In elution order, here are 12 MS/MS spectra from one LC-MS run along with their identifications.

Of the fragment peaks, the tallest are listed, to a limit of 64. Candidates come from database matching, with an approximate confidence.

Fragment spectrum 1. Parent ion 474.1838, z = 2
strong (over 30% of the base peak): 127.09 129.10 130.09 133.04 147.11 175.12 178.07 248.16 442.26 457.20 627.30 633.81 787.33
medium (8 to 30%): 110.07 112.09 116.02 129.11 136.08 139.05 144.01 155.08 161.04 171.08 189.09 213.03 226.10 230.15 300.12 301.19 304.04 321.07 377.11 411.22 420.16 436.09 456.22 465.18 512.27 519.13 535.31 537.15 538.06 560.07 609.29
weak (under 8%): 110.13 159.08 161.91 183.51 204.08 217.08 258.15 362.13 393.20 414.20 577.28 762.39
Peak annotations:
147.11	y1
248.16	y2
411.22	y3
512.27	y4
627.30	y5
787.33	y6
321.07	b2
436.09	b3
537.15	b4
129.10	y1-H2O
130.09	y1-NH3
230.15	y2-H2O
609.29	y5-H2O
519.13	b4-H2O
133.04	a1
465.18	precursor-H2O++
189.09	internal DT-CO
217.08	internal DT
377.11	internal C[+57.0215]DT
136.08	immonium Y
Putative peptide: C[+57.0215]C[+57.0215]DTYTK
Estimated probability: 0.99
Other contenders: none in contention
Mass error: +0.6 ppm; Explained intensity: 51%

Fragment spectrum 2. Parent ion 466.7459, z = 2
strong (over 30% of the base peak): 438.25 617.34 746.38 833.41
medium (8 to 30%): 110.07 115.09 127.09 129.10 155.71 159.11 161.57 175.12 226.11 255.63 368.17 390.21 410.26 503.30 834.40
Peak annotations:
175.12	y1
390.21	y3
503.30	y4
617.34	y5
746.38	y6
833.41	y7
159.11	a2
Putative peptide: VSENIQSR
Estimated probability: 0.99
Other contenders: none in contention
Mass error: +5.3 ppm; Explained intensity: 39%

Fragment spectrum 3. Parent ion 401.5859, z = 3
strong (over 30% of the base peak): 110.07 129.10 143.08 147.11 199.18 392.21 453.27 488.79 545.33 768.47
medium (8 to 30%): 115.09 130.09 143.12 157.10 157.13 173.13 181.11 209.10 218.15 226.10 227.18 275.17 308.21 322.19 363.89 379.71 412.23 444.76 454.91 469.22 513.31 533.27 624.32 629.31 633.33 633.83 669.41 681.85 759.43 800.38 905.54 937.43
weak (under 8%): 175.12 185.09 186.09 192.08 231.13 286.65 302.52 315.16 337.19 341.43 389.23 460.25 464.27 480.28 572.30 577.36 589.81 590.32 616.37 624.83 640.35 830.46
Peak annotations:
147.11	y1
218.15	y2
513.31	y5
669.41	y6
768.47	y7
905.54	y8
453.27	y8++
302.52	y8+++
488.79	y9++
545.33	y10++
363.89	y10+++
227.18	b2
129.10	y1-H2O
130.09	y1-NH3
444.76	y8-NH3++
480.28	y9-NH3++
199.18	a2
181.11	internal AH-CO
209.10	internal AH
322.19	internal LAH
464.27	internal AHVR
110.07	immonium H
Putative peptide: ILAHVRPPTAK
Estimated probability: 0.99
Other contenders: none in contention
Mass error: +5.3 ppm; Explained intensity: 58%
Apparently also in the isolation window: AAVPSIKHC[+57.0215]LDHGAK/4 at m/z 401.72, with b2 143.08, y3 275.17, y4 412.23, y7 800.38, y8 937.43

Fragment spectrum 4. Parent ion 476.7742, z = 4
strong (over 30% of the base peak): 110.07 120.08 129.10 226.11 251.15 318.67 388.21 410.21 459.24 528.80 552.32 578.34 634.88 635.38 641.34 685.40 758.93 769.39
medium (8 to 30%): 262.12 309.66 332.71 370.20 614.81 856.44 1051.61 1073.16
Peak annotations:
528.80	y9++
578.34	y10++
634.88	y11++
685.40	y12++
758.93	y13++
251.15	b2
388.21	b3
318.67	b5++
370.20	b3-H2O
309.66	b5-H2O++
110.07	immonium H
120.08	immonium F
Putative peptide: HLHFTLVKDRNVATPR
Estimated probability: 0.90
Other contenders: none in contention
Mass error: +7.2 ppm; Explained intensity: 55%

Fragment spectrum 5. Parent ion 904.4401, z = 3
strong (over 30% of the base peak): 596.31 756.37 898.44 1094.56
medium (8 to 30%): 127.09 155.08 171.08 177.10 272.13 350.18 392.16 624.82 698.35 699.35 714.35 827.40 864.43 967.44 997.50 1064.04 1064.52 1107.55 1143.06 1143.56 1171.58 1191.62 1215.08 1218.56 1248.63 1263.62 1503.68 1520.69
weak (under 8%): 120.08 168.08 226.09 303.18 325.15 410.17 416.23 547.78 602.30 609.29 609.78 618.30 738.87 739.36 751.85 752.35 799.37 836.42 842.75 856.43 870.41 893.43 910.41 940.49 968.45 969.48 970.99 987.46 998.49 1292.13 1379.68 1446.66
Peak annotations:
303.18	y3
602.30	y6
699.35	y7
350.18	y7++
756.37	y8
827.40	y9
940.49	y10
997.50	y11
1094.56	y12
547.78	y12++
1191.62	y13
596.31	y13++
1248.63	y14
624.82	y14++
1379.68	y15
738.87	y16++
864.43	y19++
970.99	y21++
1064.04	y23++
1107.55	y24++
1143.06	y25++
1171.58	y26++
1215.08	y27++
1263.62	y28++
842.75	y28+++
1292.13	y29++
618.30	b14++
1520.69	b17
168.08	b2-H2O
410.17	b5-NH3
910.41	b10-NH3
967.44	b11-NH3
1218.56	b14-NH3
609.29	b14-H2O++
609.78	b14-NH3++
1446.66	b16-NH3
1503.68	b17-NH3
751.85	b17-H2O++
752.35	b17-NH3++
969.48	b22-H2O++
898.44	precursor-H2O+++
127.09	internal GP-CO
155.08	internal GP
171.08	internal P[+15.9949]G
325.15	internal GPP[+15.9949]G
1143.56	y25++ M+1
Putative peptide: QGPSGASGERGPPGPMGPPGLAGPP[+15.9949]GEAGR
Estimated probability: 0.98
Other contenders: none in contention
Mass error: +3.8 ppm; Explained intensity: 82%

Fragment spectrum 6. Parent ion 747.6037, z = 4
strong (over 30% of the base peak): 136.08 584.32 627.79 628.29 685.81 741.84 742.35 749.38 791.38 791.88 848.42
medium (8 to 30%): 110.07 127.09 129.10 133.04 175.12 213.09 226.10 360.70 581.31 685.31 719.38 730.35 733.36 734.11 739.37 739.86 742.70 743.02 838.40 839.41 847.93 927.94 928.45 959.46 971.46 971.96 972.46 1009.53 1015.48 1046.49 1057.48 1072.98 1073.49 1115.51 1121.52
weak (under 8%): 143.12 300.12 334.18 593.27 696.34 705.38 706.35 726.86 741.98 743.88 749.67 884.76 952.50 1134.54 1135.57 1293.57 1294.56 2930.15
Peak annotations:
175.12	y1
581.31	y5
696.34	y6
627.79	y11++
685.31	y12++
741.84	y13++
791.38	y14++
847.93	y15++
927.94	y16++
971.46	y17++
584.32	b5
959.46	b8
1046.49	b9
1293.57	b11
839.41	y15-NH3++
127.09	b2-NH3++
730.35	b6-NH3
1115.51	b10-H2O
300.12	internal PDS
133.04	immonium C(cam)
136.08	immonium Y
628.29	y11++ M+1
685.81	y12++ M+1
742.35	y13++ M+1
Putative peptide: IRAENYPDSSC[+57.0215]LVIDSAERDDSGVYR
Estimated probability: 0.90
Other contenders: none in contention
Mass error: +4.4 ppm; Explained intensity: 46%

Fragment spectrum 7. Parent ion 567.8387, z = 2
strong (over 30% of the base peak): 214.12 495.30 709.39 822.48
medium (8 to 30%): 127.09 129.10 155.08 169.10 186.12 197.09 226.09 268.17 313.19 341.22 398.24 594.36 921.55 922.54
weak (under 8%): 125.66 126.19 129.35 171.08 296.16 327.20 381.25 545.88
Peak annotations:
341.22	y3
398.24	y4
495.30	y5
594.36	y6
709.39	y7
822.48	y8
921.55	y9
214.12	b2
313.19	b3
129.10	y1-H2O
197.09	b2-NH3
296.16	b3-NH3
186.12	a2
127.09	internal PG-CO
155.08	internal PG
327.20	internal NVL
Putative peptide: VNVLDVPGPPK
Estimated probability: 0.90
Other contenders: none in contention
Mass error: +16.2 ppm; Explained intensity: 85%

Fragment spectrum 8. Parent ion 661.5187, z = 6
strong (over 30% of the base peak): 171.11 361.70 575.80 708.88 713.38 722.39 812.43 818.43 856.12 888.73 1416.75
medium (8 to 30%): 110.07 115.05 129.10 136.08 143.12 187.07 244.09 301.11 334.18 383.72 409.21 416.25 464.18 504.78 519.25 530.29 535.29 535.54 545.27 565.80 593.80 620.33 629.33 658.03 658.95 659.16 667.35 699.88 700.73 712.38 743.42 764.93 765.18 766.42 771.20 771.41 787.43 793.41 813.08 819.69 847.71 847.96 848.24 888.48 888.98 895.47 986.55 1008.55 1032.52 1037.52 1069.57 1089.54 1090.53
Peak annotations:
416.25	y4
530.29	y5
667.35	y6
334.18	y6++
766.42	y7
383.72	y7++
895.47	y8
1008.55	y9
504.78	y9++
1416.75	y13
708.88	y13++
1069.57	y19++
713.38	y19+++
818.43	y22+++
856.12	y23+++
171.11	b2
699.88	b13++
129.10	y1-H2O
143.12	a2
244.09	internal GGE
301.11	internal GGGE
409.21	internal DPPV
722.39	internal PKQRPD
110.07	immonium H
136.08	immonium Y
Putative peptide: IGGGEYLELRNPVIAEDPKQRPDPPVDLEVHNPTAK
Estimated probability: 0.90
Other contenders: none in contention
Mass error: +4.9 ppm; Explained intensity: 45%

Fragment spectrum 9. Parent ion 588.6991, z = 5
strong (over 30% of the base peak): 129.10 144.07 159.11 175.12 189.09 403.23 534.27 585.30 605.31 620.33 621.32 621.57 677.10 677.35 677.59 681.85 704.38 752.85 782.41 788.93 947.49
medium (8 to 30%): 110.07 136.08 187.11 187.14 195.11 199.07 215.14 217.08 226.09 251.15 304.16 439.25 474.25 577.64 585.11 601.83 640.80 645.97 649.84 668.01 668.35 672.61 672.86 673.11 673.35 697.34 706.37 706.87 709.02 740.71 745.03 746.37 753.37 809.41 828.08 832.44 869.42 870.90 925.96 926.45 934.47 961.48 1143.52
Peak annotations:
175.12	y1
304.16	y2
403.23	y3
534.27	y4
605.31	y5
704.38	y6
832.44	y7
961.48	y8
601.83	y10++
706.37	y18+++
782.41	y20+++
828.08	y21+++
217.08	b2
869.42	b15++
925.96	b16++
199.07	b2-H2O
189.09	a2
585.30	precursor-NH3^5
110.07	immonium H
Putative peptide: DTQLHLDDALRSQEDLKEQVAMVER
Estimated probability: 0.99
Other contenders: none in contention
Mass error: +4.6 ppm; Explained intensity: 35%

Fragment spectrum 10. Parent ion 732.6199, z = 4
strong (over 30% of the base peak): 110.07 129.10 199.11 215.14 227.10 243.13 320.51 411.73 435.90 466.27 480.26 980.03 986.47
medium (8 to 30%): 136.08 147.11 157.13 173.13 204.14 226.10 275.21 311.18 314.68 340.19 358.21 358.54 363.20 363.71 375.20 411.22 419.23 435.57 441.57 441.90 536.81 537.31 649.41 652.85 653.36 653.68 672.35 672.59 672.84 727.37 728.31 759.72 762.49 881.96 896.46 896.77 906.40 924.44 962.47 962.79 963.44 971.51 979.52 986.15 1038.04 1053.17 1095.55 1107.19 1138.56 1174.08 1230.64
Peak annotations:
147.11	y1
275.21	y2
649.41	y5
762.49	y6
979.52	y18++
243.13	b2
340.19	b3
653.36	b6
129.10	y1-H2O
215.14	a2
110.07	immonium H
Putative peptide: IEPELASDDPVTSHDSSTNGLINFIKK
Estimated probability: 0.90
Other contenders: none in contention
Mass error: -1.9 ppm; Explained intensity: 21%

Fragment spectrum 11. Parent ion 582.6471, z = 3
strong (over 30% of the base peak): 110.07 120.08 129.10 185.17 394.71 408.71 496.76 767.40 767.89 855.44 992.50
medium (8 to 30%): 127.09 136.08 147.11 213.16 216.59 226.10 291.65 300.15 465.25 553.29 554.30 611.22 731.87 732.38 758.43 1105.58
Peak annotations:
855.44	y6
992.50	y7
496.76	y7++
1105.58	y8
553.29	y8++
731.87	y11++
767.40	y12++
213.16	b2
185.17	a2
300.15	internal IAD
110.07	immonium H
120.08	immonium F
136.08	immonium Y
732.38	y11++ M+1
Putative peptide: VIADLEIHYQEFLR
Estimated probability: 0.90
Other contenders: none in contention
Mass error: +2.7 ppm; Explained intensity: 57%

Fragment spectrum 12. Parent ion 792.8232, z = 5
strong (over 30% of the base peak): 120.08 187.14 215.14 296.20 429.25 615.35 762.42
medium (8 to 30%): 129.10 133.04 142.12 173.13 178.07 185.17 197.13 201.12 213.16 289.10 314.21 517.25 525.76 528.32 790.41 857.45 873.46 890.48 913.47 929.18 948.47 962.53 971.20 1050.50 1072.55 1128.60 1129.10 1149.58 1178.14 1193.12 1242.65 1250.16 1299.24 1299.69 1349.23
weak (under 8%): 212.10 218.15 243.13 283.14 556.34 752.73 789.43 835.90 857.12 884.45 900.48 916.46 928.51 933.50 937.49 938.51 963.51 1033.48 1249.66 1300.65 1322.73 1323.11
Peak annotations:
218.15	y2
429.25	y4
528.32	y5
615.35	y6
762.42	y7
890.48	y8
1050.50	y9
525.76	y9++
1149.58	y10
215.14	b2
314.21	b3
556.34	b5
129.10	y1-H2O
201.12	y2-NH3
873.46	y8-NH3
1033.48	y9-NH3
517.25	y9-NH3++
197.13	b2-H2O
296.20	b3-H2O
187.14	a2
789.43	precursor-NH3^5
185.17	internal VI-CO
212.10	internal PN
213.16	internal VI
243.13	internal IE
283.14	internal PNA
289.10	internal C[+57.0215]Q
120.08	immonium F
133.04	immonium C(cam)
Putative peptide: LTVIEPAIERPLRDTALKEGFTC[+57.0215]SLVC[+57.0215]QFSVPNAK
Estimated probability: 0.90
Other contenders: none in contention
Mass error: +3.7 ppm; Explained intensity: 63%

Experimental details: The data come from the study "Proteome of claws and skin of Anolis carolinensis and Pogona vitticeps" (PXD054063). Organisms in this study: Anolis carolinensis and Pogona vitticeps. The study tests whether genes linked to claws (hair keratin homologs and epidermal differentiation complex genes EDYM1 and EDCCs) are expressed as proteins in lizard claws. Claws or claw-bearing toes and skin of the green anole and bearded dragon were compared by shotgun proteomics. Sample details: material: back skin. Proteolytic enzyme: trypsin. The spectra come from Orbitrap Exploris 480, and fragmentation was by HCD.